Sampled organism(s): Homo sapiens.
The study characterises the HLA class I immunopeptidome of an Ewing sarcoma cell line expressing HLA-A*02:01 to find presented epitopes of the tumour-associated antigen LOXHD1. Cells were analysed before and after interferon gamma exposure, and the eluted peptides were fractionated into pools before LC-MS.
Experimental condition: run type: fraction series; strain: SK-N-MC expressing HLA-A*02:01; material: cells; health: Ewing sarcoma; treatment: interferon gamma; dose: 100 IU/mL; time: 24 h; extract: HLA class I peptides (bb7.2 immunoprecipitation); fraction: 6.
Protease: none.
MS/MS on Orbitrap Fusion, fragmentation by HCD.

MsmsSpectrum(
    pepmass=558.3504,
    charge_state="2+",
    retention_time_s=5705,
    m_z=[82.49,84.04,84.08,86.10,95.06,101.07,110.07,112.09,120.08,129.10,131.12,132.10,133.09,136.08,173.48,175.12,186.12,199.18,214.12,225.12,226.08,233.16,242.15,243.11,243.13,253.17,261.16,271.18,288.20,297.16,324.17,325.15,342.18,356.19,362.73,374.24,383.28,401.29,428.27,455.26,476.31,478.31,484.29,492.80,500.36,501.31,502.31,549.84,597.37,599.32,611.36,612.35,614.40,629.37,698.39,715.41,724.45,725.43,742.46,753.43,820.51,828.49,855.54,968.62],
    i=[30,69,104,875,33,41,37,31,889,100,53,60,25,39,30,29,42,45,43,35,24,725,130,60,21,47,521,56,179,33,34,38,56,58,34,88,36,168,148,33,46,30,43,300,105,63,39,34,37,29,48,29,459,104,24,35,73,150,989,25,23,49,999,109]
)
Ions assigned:
ion	m/z
y(1) +L	132.10
y(2) +R	288.20
y(3) +L	401.29
y(4) +V	500.36
y(5) +N	614.40
y(6) +Q	742.46
y(7) +I	855.54
y(7)^2	428.27
y(8) +L	968.62
b(2) +FL	261.16
b(3) +I	374.24
b(4) +Q	502.31
b(6) +NV	715.41
b(7) +L	828.49
b(8)^2 +R	492.80
y(2)-NH3	271.18
y(3)-H2O	383.28
y(5)-NH3	597.37
y(6)-NH3	725.43
y(8)-NH3^2	476.31
b(4)-H2O	484.29
b(5)-NH3	599.32
b(6)-NH3	698.39
a(2)	233.16
p-NH3^2	549.84
int. NV-CO	186.12
int. NV	214.12
int. IQ	242.15
int. QN	243.11
int. QNV	342.18
int. IQN	356.19
int. IQNV	455.26
immonium Q-NH3	84.04
immonium L/I	86.10
immonium Q	101.07
immonium R-NH3	112.09
immonium F	120.08
Peptide call: FLIQNVLRL, 99%
Formula: C53H90N14O12
Calculated monoisotopic mass: 1114.6863 Da
Precursor mass error: -0.0 ppm
Cleavages seen: 8 of 8
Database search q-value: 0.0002
Protein: Isoleucine--tRNA ligase, cytoplasmic (IARS1, P41252)
Order not shown by the fragments: none